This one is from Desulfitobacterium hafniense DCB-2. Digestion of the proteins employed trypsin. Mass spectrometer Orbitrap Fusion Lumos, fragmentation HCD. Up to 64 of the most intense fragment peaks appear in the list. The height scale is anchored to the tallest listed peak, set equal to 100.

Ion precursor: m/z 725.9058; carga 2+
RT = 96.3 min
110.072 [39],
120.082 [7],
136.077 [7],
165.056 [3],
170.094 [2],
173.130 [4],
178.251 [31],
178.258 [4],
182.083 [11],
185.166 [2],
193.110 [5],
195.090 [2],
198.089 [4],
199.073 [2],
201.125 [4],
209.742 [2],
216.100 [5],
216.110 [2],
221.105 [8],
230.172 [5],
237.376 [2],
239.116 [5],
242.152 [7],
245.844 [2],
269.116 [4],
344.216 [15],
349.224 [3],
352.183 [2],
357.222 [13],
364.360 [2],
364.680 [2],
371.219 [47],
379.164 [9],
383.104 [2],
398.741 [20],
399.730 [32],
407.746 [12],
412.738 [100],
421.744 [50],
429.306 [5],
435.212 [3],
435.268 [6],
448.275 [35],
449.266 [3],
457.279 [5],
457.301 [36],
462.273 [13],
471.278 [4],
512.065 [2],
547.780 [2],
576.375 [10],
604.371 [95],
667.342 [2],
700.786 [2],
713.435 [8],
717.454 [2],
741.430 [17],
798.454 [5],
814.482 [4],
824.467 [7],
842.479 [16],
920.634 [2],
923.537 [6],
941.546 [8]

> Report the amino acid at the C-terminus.
Residue: tyrosine (Y).

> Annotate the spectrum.
y1: 182.083
y2: 269.116
b1: 344.216
b2: 457.301
b3: 604.371
b4: 741.430
b5: 842.479
b5++: 421.744
b6: 941.546
b6++: 471.278
y3-H2O: 379.164
b5-H2O: 824.467
b5-H2O++: 412.738
b6-H2O: 923.537
b6-H2O++: 462.273
a2: 429.306
a3: 576.375
a4: 713.435
a5: 814.482
internal TV-CO: 173.130
internal QS-H2O: 198.089
internal TV: 201.125
internal QS: 216.100
internal HT-H2O: 221.105
internal HT: 239.116
internal IQ: 242.152
immonium H: 110.072
immonium F: 120.082
immonium Y: 136.077
intact tag: 230.172

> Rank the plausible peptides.
(+229.16)-NLFHTVIQSY 99%

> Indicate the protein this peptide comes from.
Diguanylate cyclase (Dhaf_0567, B8FUY7), residues 137 to 146.

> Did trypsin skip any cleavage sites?
No site was missed.

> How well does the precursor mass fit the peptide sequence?
Using the theoretical m/z of 725.8982, one obtains an error of +10.4 ppm.

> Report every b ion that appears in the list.
b1, b2, b3, b4, b5 and b6.